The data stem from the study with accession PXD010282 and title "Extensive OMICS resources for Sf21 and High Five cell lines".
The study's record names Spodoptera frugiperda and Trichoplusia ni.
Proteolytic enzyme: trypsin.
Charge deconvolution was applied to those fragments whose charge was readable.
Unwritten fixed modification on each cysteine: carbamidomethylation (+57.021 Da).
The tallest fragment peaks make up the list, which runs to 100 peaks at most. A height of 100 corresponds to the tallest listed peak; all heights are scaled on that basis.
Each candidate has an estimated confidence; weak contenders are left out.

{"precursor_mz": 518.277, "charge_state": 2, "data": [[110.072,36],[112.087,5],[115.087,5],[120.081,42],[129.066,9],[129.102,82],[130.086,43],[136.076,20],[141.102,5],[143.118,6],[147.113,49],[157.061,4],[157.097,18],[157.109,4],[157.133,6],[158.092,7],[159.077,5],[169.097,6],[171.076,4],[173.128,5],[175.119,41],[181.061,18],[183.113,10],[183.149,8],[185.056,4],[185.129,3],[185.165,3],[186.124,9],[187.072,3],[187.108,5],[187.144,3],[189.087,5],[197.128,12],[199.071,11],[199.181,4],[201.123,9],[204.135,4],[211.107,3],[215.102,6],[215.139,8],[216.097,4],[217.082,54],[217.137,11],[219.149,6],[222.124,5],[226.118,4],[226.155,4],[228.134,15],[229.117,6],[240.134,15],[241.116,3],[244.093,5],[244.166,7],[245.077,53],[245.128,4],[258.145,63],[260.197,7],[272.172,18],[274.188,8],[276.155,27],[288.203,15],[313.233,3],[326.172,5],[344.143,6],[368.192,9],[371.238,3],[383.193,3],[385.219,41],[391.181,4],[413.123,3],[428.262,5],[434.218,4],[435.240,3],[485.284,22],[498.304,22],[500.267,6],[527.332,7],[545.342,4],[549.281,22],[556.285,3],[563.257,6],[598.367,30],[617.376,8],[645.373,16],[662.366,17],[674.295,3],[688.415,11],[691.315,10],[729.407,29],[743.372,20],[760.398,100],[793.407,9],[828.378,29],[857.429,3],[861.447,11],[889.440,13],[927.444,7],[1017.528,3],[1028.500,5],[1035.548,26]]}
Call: RLDIFDEK
Estimated probability: 0.90
Mods: none | Formula: C46H74N12O15 | Matched intensity: 42% | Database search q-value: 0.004 | From protein: Cyclin-Y-like protein 1 (LOC118273239, A0A2H1VYC9) | Organism: Spodoptera frugiperda | Measured neutral mass: 1034.539 Da
Interpreted peaks: 147.113 = y1 | 276.155 = y2 | 391.181 = y3 | 326.172 = y5^2 | 385.219 = b3 | 498.304 = b4 | 645.373 = b5 | 760.398 = b6 | 889.440 = b7 | 129.102 = y1-H2O | 130.086 = y1-NH3 | 258.145 = y2-H2O | 368.192 = b3-NH3 | 743.372 = b6-NH3 | 617.376 = a5 | 861.447 = a7 | 1035.548 = precursor | 112.087 = imm R-NH3 | 120.081 = imm F